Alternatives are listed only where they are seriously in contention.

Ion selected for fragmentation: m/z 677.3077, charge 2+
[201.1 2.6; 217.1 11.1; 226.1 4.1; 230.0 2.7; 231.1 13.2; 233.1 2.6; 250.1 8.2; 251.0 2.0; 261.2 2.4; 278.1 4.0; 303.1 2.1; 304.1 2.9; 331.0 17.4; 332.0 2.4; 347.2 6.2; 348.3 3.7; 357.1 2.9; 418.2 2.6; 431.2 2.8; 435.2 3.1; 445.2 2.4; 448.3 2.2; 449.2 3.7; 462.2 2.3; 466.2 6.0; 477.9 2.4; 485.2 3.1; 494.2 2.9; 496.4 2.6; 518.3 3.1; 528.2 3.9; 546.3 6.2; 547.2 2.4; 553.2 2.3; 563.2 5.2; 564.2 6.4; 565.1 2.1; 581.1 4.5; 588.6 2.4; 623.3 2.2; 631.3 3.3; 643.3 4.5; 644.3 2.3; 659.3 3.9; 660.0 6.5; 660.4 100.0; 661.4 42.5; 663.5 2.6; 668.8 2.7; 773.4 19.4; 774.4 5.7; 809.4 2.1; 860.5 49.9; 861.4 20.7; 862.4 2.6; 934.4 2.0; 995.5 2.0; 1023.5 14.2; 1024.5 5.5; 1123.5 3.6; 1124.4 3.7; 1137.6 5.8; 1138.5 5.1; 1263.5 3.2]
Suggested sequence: TDNYSIPQMER (prob. 99%)
Modifications: none
Monoisotopic mass: 1352.6031 Da
Intensity explained: 70%
Peak assignments: 217.1 = b_2 | 303.1 = a_3 | 304.1 = y_2 | 331.0 = b_3 | 418.2 = y_3-NH3 | 435.2 = y_3 | 466.2 = a_4 | 494.2 = b_4 | 546.3 = y_4-NH3 | 547.2 = y_4-NH3 iso1 | 553.2 = a_5 | 564.2 = b_5-NH3 | 565.1 = b_5-NH3 iso1 | 643.3 = y_5-NH3 | 644.3 = y_5-NH3 iso1 | 660.4 = y_5 | 661.4 = y_5 iso1 | 773.4 = y_6 | 860.5 = y_7 | 861.4 = y_7 iso1 | 1023.5 = y_8 | 1024.5 = y_8 iso1 | 1137.6 = y_9 | 1138.5 = y_9 iso1

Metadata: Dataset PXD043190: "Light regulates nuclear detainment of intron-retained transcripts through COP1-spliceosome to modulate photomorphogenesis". Taxon: Arabidopsis thaliana. Conditions of this sample: genotype: DCS6 overexpression (YFP tag); treatment: immunoprecipitation bait DCS6 (YFP tag). Proteins were digested with trypsin. Acquired on Orbitrap Fusion with HCD. MS2 resolution: low (0.5 m/z tolerance).